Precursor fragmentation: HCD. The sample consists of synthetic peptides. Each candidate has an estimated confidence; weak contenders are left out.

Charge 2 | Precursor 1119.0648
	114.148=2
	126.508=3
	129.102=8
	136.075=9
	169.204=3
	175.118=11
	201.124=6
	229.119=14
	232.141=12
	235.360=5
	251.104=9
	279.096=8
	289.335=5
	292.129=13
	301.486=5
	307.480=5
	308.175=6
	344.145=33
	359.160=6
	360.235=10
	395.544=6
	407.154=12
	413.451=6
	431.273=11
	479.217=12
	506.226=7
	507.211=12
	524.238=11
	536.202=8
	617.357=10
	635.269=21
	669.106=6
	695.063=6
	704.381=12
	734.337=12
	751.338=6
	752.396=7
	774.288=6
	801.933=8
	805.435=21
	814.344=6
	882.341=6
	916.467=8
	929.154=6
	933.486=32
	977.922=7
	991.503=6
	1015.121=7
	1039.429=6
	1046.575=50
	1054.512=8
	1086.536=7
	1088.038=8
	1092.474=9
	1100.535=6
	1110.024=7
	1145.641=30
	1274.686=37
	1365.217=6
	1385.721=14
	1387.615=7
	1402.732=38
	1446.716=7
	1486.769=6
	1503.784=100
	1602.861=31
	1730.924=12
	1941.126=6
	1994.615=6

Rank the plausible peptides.
VEDYQVTQEVLQTSWAKGR, 99%

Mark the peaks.
ion	m/z
imm Y	136.075
y1	175.118
a2	201.124
b2	229.119
y2	232.141
DY-CO internal	251.104
DY internal	279.096
YQ internal	292.129
b3	344.145
y3	360.235
DYQ internal	407.154
y4	431.273
a4	479.217
DYQV internal	506.226
b4	507.211
EDYQ internal	536.202
y5	617.357
b5	635.269
y6	704.381
b6	734.337
y13^2+	752.396
y14^2+	801.933
y7	805.435
y8-NH3	916.467
y8	933.486
y9	1046.575
b9	1092.474
y10	1145.641
y11	1274.686
y12-NH3	1385.721
y12	1402.732
y13-NH3	1486.769
y13	1503.784
y14	1602.861
y15	1730.924